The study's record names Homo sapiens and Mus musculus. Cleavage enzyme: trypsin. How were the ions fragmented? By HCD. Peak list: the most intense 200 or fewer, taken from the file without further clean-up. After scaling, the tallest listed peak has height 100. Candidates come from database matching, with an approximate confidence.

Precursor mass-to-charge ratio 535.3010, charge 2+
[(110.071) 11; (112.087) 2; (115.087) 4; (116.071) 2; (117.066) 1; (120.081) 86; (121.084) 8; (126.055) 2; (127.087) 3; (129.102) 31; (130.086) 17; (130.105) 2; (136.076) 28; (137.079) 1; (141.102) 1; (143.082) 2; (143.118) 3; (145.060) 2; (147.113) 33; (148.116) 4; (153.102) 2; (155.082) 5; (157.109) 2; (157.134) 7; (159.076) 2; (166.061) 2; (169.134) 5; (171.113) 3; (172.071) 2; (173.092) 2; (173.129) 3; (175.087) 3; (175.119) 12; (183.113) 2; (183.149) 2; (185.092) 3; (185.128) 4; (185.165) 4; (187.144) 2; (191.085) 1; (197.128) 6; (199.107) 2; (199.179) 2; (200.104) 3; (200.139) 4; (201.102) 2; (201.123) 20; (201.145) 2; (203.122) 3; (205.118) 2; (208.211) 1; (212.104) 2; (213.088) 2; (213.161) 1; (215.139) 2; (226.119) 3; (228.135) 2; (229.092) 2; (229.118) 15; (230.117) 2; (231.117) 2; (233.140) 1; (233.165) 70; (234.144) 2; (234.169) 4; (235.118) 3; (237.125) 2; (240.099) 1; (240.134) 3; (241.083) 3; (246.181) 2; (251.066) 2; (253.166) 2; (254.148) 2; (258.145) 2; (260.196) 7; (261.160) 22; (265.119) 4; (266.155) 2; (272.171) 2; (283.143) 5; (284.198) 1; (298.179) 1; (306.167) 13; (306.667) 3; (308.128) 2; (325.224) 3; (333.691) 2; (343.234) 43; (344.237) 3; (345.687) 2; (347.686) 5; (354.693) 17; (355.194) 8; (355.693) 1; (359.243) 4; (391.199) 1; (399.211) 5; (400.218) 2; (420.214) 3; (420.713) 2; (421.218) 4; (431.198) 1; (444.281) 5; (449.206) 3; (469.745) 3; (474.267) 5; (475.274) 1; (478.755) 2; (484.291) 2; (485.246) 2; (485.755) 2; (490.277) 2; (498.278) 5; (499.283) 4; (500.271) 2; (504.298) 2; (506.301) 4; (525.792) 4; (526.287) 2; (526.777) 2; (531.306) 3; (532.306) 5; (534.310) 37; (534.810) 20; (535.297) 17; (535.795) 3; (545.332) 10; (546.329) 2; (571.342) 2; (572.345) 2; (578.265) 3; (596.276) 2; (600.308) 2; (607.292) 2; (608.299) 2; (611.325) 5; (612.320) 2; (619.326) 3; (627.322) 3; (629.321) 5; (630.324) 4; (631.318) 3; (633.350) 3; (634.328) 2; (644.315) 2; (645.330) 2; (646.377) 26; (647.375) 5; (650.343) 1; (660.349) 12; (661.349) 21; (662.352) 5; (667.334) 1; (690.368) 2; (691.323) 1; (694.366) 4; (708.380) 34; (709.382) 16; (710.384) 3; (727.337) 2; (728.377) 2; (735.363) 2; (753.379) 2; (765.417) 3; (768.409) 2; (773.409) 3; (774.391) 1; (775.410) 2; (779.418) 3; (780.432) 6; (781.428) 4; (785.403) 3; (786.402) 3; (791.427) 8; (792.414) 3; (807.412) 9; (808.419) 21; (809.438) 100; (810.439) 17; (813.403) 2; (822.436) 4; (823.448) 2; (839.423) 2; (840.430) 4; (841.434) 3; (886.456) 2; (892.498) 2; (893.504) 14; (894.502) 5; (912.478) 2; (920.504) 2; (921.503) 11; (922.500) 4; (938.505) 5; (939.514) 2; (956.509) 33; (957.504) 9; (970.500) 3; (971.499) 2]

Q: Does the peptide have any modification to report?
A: Modifications to report: none.

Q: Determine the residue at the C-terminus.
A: Residue: lysine (K).

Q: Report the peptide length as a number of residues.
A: Number of residues: 9.

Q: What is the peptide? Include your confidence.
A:
#1 IFYTTTPVK (0.99)

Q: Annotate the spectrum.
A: 809.438: y(7); 120.081: immonium F; 233.165: a(2); 343.234: y(3); 956.509: y(8); 147.113: y(1); 129.102: y(1)-H2O; 136.076: immonium Y; 646.377: y(6); 261.160: b(2); 810.439: y(7) isotope; 535.297: precursor++; 130.086: y(1)-NH3; 545.332: y(5); 957.504: y(8) isotope; 121.084: immonium F isotope; 791.427: y(7)-H2O; 197.128: int PV; 169.134: int PV-CO; 444.281: y(4); 938.505: y(8)-H2O; 647.375: y(6) isotope; 234.169: a(2) isotope; 265.119: int YT; 148.116: y(1) isotope; 171.113: int TP-CO; 325.224: y(3)-H2O; 344.237: y(3) isotope; 792.414: y(7)-NH3; 535.795: precursor++ isotope; 237.125: int YT-CO; 130.105: y(1)-H2O isotope; 939.514: y(8)-H2O isotope; 246.181: y(2); 199.107: int TP; 478.755: y(8)++; 137.079: immonium Y isotope
Likely also present: RVFQEFIK/2 at m/z 533.81, with 260.196: y(2); 531.306: b(4); 660.349: b(5); 807.412: b(6); 920.504: b(7)